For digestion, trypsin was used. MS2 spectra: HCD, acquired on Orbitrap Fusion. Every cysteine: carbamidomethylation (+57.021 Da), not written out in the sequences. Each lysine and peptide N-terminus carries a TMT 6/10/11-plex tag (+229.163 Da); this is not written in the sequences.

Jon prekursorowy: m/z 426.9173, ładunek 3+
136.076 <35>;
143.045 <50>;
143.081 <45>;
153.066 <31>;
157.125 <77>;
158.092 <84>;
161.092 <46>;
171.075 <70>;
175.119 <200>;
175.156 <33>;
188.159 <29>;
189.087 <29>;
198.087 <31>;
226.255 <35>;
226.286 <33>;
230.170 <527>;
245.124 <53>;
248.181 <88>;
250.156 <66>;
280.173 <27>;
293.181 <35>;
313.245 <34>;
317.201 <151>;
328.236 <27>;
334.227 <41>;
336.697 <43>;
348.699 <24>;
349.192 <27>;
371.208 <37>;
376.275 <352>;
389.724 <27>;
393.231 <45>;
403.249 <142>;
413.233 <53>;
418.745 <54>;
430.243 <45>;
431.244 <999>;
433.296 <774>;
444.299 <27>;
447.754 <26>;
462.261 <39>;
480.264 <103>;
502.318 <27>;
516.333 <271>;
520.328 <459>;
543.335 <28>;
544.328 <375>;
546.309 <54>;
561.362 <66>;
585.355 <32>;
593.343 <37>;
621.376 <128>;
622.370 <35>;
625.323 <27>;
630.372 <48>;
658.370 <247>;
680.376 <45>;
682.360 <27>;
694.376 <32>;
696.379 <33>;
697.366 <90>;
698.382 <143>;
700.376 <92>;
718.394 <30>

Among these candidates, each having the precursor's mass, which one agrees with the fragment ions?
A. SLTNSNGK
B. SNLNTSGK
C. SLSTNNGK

Option B: SNLNTSGK. Matching b and y ions: 3 for A, 8 for B and 3 for C.

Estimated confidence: 99%
Fragment ions: y1 at 376.275 | y2 at 433.296 | y3 at 520.328 | y4 at 621.376 | b1 at 317.201 | b2 at 431.244 | b3 at 544.328 | b4 at 658.370 | y3-H2O at 502.318 | y5-NH3 at 718.394 | b2-H2O at 413.233 | a2 at 403.249 | a3 at 516.333 | a4 at 630.372 | int. TS-CO at 161.092 | int. TS-H2O at 171.075 | int. TS at 189.087 | tag ion at 230.170